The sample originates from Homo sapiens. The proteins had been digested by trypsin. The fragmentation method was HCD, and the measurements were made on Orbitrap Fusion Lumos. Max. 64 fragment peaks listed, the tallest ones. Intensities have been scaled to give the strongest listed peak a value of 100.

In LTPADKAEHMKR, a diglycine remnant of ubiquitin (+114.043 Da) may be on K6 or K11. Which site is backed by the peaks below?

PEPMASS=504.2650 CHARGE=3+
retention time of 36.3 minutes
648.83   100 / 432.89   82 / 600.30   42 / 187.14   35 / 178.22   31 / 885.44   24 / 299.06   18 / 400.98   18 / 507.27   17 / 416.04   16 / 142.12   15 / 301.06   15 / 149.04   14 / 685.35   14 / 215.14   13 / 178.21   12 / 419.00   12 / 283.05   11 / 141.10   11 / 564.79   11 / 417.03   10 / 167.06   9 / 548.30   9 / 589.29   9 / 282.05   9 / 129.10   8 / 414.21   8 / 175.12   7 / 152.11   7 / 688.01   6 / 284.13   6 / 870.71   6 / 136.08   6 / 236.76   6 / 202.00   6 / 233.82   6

The modification is on K11: LTPADKAEHMK[+114.0429]R. K11 accounts for y3+ at 548.30, y4+ at 685.35 and y6+ at 885.44, which K6 cannot do.

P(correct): 0.99
Ions assigned: 175.12 -> y1+, 187.14 -> a2+, 215.14 -> b2+, 284.13 -> int PAD, 432.89 -> y10+++, 507.27 -> y7++, 548.30 -> y3+, 564.79 -> y8++, 600.30 -> y9++, 648.83 -> y10++, 685.35 -> y4+, 885.44 -> y6+